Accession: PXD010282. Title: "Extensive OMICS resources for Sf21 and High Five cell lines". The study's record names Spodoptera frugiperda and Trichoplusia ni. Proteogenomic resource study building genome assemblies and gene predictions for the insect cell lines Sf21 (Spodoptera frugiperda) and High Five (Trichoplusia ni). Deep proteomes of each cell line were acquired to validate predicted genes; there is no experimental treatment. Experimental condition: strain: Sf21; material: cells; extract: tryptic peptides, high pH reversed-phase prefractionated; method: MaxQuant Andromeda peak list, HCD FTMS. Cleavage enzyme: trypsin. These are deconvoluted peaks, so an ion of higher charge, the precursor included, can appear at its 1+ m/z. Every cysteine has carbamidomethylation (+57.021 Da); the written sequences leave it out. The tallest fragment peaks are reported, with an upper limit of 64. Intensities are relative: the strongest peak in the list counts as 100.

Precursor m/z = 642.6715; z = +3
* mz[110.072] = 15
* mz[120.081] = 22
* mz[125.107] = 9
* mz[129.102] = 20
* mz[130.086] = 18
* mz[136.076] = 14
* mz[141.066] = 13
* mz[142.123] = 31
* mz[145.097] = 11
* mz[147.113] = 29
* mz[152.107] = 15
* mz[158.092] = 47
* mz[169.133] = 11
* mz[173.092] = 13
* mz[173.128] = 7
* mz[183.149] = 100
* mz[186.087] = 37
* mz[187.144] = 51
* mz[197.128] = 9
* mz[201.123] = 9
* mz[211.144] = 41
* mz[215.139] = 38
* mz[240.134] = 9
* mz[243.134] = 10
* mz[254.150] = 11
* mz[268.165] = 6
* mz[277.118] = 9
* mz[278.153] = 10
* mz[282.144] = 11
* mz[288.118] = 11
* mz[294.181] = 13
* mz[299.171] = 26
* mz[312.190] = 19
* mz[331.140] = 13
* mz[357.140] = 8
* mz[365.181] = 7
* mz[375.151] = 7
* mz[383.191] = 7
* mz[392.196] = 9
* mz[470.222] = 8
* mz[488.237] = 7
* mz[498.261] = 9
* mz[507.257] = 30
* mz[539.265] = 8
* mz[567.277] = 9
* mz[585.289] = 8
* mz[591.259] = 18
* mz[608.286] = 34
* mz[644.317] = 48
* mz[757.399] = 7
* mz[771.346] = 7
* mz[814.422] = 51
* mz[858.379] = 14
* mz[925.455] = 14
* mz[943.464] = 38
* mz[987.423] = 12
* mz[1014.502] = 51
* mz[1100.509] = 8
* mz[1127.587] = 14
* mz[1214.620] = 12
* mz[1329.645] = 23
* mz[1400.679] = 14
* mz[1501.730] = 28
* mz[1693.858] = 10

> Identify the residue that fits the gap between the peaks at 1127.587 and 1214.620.
The difference is 87.033, which corresponds to serine (S), residue mass 87.032.

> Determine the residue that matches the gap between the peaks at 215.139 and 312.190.
Observed 97.051, residue mass 97.053, matched to proline (P).

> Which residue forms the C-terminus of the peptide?
K, that is, lysine.

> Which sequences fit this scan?
  LTPLTADSLAEGIHCTVK (high)

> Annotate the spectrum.
imm. H at 110.07, y(1)-H2O at 129.10, y(1)-NH3 at 130.09, internal-TA-CO at 145.10, y(1) at 147.11, internal-TA at 173.09, internal-SL-CO at 173.13, internal-PL-CO at 183.15, a(2) at 187.14, b(2)-H2O at 197.13, internal-SL at 201.12, internal-PL at 211.14, b(2) at 215.14, internal-TAD at 288.12, b(3)-H2O at 294.18, b(3) at 312.19, internal-TADS at 375.15, y(4) at 507.26, internal-PLTADS at 585.29, y(5) at 644.32, y(6) at 757.40, y(7) at 814.42, y(8)-H2O at 925.46, y(8) at 943.46, y(9) at 1014.50, y(10) at 1127.59, y(11) at 1214.62, y(12) at 1329.65, y(13) at 1400.68, y(14) at 1501.73, y(16)-H2O at 1693.86

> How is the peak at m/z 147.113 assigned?
Peak m/z 147.113 -> y(1): the last residue (K), charge 1+.

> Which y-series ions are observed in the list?
y1, y4, y5, y6, y7, y8, y9, y10, y11, y12, y13 and y14.

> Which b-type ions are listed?
b2 and b3.

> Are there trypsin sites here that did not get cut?
The peptide contains none.